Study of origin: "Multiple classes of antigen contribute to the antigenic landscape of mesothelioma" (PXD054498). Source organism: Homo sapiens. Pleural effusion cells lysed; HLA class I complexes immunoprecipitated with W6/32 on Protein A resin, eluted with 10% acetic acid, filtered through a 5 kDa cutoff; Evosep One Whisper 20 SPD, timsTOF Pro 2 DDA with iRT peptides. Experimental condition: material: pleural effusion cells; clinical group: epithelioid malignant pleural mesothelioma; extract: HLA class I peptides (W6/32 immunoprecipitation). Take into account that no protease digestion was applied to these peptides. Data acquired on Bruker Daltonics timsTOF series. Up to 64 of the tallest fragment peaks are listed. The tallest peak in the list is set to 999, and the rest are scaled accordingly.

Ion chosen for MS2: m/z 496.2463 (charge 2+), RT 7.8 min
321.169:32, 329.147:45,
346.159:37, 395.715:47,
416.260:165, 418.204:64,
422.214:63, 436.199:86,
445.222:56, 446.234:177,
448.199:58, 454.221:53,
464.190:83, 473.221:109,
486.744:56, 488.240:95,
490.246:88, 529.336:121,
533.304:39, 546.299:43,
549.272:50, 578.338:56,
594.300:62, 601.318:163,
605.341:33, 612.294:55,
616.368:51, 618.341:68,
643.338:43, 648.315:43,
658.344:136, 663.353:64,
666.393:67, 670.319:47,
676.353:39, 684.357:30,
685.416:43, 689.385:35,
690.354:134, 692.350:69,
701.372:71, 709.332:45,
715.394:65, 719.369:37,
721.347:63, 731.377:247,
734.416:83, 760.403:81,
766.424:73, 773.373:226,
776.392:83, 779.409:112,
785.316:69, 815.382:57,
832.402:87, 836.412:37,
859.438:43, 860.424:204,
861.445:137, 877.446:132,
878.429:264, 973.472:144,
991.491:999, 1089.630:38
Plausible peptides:
1) NRCVKGDSL: confident
Modifications: none
Theoretical neutral mass: 990.4917 Da
Precursor error: -13.7 ppm
Intensity explained: 32%
From protein: Double-stranded RNA-specific adenosine deaminase (ADAR, P55265)
Fragment assignments:
321.169:32 <b6-17^2>, 329.147:45 <?>,
346.159:37 <a3>, 395.715:47 <?>,
416.260:165 <?>, 418.204:64 <?>,
422.214:63 <?>, 436.199:86 <?>,
445.222:56 <?>, 446.234:177 <?>,
448.199:58 <?>, 454.221:53 <?>,
464.190:83 <?>, 473.221:109 <b4>,
486.744:56 <?>, 488.240:95 <?>,
490.246:88 <?>, 529.336:121 <?>,
533.304:39 <?>, 546.299:43 <?>,
549.272:50 <?>, 578.338:56 <?>,
594.300:62 <?>, 601.318:163 <b5>,
605.341:33 <?>, 612.294:55 <?>,
616.368:51 <?>, 618.341:68 <y6>,
643.338:43 <?>, 648.315:43 <?>,
658.344:136 <b6>, 663.353:64 <?>,
666.393:67 <?>, 670.319:47 <?>,
676.353:39 <?>, 684.357:30 <?>,
685.416:43 <?>, 689.385:35 <?>,
690.354:134 <?>, 692.350:69 <?>,
701.372:71 <?>, 709.332:45 <?>,
715.394:65 <?>, 719.369:37 <?>,
721.347:63 <y7>, 731.377:247 <?>,
734.416:83 <?>, 760.403:81 <?>,
766.424:73 <?>, 773.373:226 <b7>,
776.392:83 <?>, 779.409:112 <?>,
785.316:69 <?>, 815.382:57 <?>,
832.402:87 <?>, 836.412:37 <?>,
859.438:43 <y8-18>, 860.424:204 <?>,
861.445:137 <?>, 877.446:132 <y8>,
878.429:264 <?>, 973.472:144 <?>,
991.491:999 <precursor>, 1089.630:38 <?>